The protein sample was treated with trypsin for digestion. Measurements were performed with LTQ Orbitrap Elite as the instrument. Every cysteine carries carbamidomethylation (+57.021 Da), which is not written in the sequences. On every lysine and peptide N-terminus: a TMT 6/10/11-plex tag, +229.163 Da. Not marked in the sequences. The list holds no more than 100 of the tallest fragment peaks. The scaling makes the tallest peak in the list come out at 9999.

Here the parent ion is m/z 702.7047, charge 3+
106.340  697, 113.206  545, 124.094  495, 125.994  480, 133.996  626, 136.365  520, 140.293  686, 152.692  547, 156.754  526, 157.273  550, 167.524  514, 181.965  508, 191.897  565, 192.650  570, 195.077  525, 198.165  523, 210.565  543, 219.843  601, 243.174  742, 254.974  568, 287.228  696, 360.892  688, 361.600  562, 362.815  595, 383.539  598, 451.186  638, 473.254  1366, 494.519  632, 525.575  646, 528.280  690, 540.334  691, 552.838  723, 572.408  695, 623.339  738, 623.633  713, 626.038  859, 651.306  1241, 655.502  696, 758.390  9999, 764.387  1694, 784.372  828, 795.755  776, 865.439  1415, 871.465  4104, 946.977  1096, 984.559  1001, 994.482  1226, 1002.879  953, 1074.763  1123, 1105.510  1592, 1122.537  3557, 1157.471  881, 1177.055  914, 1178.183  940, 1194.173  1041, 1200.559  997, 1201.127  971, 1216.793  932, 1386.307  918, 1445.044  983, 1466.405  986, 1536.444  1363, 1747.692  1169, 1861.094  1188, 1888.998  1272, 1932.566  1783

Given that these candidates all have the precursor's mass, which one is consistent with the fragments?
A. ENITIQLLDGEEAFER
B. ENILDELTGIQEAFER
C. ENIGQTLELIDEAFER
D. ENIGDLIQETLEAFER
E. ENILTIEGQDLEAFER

Answer: D (ENIGDLIQETLEAFER).

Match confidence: secure, 99%
Marked peaks: 473.25: b2, 651.31: y5, 758.39: b5, 764.39: y6, 865.44: y7, 871.47: b6, 984.56: b7, 994.48: y8, 1105.51: y9-NH3, 1122.54: y9